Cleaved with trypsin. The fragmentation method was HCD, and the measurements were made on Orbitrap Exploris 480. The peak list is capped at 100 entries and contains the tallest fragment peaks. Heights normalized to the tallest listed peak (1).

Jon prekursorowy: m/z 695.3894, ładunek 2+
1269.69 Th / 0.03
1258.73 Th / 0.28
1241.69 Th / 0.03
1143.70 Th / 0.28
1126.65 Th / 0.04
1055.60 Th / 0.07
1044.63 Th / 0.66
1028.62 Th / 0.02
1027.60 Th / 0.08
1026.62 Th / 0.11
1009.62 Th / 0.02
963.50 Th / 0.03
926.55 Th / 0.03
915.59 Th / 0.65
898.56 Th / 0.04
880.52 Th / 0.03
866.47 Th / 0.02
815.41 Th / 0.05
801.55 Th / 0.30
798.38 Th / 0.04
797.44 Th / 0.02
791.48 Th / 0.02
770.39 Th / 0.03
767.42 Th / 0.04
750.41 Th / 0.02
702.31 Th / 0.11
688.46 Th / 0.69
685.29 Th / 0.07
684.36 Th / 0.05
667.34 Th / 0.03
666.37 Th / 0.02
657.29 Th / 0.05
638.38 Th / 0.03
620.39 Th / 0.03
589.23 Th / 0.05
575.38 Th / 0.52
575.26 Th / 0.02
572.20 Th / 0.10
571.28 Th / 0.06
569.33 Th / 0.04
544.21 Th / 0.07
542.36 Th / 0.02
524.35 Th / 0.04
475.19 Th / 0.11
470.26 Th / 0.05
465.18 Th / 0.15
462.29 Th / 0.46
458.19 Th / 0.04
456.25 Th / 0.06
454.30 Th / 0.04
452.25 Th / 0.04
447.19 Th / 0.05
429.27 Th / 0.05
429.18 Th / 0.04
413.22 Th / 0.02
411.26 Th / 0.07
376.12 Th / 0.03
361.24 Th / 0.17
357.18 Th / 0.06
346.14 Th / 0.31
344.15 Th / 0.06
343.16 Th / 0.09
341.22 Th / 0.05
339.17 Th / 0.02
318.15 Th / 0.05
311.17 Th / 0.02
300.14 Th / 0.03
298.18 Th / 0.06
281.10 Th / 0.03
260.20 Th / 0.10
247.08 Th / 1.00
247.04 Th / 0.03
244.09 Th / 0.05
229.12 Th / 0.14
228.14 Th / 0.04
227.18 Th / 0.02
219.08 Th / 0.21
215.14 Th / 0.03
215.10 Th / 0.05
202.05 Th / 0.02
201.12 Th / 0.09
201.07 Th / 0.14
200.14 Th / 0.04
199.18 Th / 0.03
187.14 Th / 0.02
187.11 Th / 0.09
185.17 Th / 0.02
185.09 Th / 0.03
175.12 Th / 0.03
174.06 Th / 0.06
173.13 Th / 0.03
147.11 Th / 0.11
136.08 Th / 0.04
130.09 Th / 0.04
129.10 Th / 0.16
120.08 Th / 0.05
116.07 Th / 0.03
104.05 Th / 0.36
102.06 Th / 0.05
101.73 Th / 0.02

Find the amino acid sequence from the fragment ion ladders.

The neutral mass of the precursor (m/z 695.3894, 2+) is 1388.764 Da.

y ions in order from the C-terminus, measured from water plus a proton (19.018):
y1 147.11: +128.09 = K
y2 260.20: +113.09 = L/I
y3 361.24: +101.04 = T
y4 462.29: +101.05 = T
y5 575.38: +113.09 = L/I
y6 688.46: +113.08 = L/I
y7 801.55: +113.09 = L/I
y8 915.59: +114.04 = N
y9 1044.63: +129.04 = E
y10 1143.70: +99.07 = V
y11 1258.73: +115.03 = D
Intact peptide (MH+) less the final y ion: 131.04 = M

Here is the b series, read from the N-terminus and starting from a proton (1.007):
b2 247.08: +246.07 = a gap consistent with D + M
b3 346.14: +99.06 = V
b4 475.19: +129.05 = E
b5 589.23: +114.04 = N
b6 702.31: +113.08 = L/I
b7 815.41: +113.10 = L/I

The matched peptide reads MDVENLIITTLK and has a calculated mass of 1388.759 Da. Telling L from I takes more than these masses.

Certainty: 0.99
Annotated peaks:
102.06  imm E
104.05  imm M
129.10  y1-H2O+
130.09  y1-NH3+
147.11  y1+
187.11  internal DV-CO
187.14  internal IT-CO
199.18  internal LI-CO
200.14  internal NL-CO
201.12  internal VE-CO
215.10  internal DV
215.14  internal IT
219.08  a2+
227.18  internal LI
228.14  internal NL
229.12  internal VE
244.09  internal EN
247.08  b2+
260.20  y2+
318.15  a3+
339.17  internal ENL-H2O
341.22  internal NLI
343.16  internal VEN
344.15  internal DVE
346.14  b3+
357.18  internal ENL
361.24  y3+
429.27  internal IITT
447.19  a4+
454.30  internal NLII
456.25  internal VENL
458.19  internal DVEN
462.29  y4+
470.26  internal ENLI
475.19  b4+
572.20  b5-NH3+
575.38  y5+
589.23  b5+
685.29  b6-NH3+
688.46  y6+
702.31  b6+
798.38  b7-NH3+
801.55  y7+
815.41  b7+
898.56  y8-NH3+
915.59  y8+
1026.62  y9-H2O+
1044.63  y9+
1143.70  y10+
1241.69  y11-NH3+
1258.73  y11+